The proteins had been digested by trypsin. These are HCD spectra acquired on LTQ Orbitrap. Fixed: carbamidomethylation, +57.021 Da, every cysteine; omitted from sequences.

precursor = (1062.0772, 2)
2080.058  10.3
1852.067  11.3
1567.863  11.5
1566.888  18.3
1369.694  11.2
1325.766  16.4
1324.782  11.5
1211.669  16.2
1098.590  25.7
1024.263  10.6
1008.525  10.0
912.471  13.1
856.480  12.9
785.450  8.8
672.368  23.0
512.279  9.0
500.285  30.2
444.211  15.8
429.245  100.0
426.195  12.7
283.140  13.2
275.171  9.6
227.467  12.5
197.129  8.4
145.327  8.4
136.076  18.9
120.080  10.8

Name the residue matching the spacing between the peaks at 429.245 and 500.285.
The distance between the peaks is 71.040, which fits the residue mass of alanine (A), 71.037.

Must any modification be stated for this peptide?
The answer is no.

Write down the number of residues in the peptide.
Residue count: 21.

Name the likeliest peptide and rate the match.
GVTDAINQLLNQALTAAPGQK
Certainty: confident

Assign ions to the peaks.
y4+: 429.245
y5+: 500.285
y11+: 1098.590
y7+: 672.368
y15+: 1566.888
y12+: 1211.669
b5+: 444.211
int(PGQ): 283.140
b9+: 912.471
y9+: 856.480
b5-H2O+: 426.195
y13+: 1324.782
b10-NH3+: 1008.525
y2+: 275.171
y8+: 785.450